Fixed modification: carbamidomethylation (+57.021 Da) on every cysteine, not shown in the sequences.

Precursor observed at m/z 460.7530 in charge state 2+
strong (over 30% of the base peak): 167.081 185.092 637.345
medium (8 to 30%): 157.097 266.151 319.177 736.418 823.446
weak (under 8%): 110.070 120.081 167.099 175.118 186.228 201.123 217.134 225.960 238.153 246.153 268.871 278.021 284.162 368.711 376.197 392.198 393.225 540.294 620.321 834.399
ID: PSVPFFAR
Confidence: 99%
Close rivals: none close
Elemental formula: C45H65N11O10 | Theoretical neutral mass: 919.4916 Da | Error: -0.2 ppm | Matched intensity: 93% | Observed mass: 919.491 Da | Specificity: one end was not made by the enzyme
Peak assignments:
ion	m/z
Imm-F	120.08
a2+	157.10
b2-H2O+	167.08
y1+	175.12
b2+	185.09
y2+	246.15
b3-H2O+	266.15
b3+	284.16
y5++	319.18
y6++	368.71
y3-NH3+	376.20
internal-PFF	392.20
y3+	393.23
y4+	540.29
y5-NH3+	620.32
y5+	637.35
y6+	736.42
y7+	823.45

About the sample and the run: Sample from Scophthalmus maximus. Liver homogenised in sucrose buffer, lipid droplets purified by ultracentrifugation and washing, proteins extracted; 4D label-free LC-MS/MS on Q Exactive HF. The sample: material: liver lipid droplets; time: 48 hours post-injection; treatment: PBS injection (control). The peptides come from proteins digested with trypsin. For these measurements the instrument was Q Exactive HF and fragmentation was done by HCD.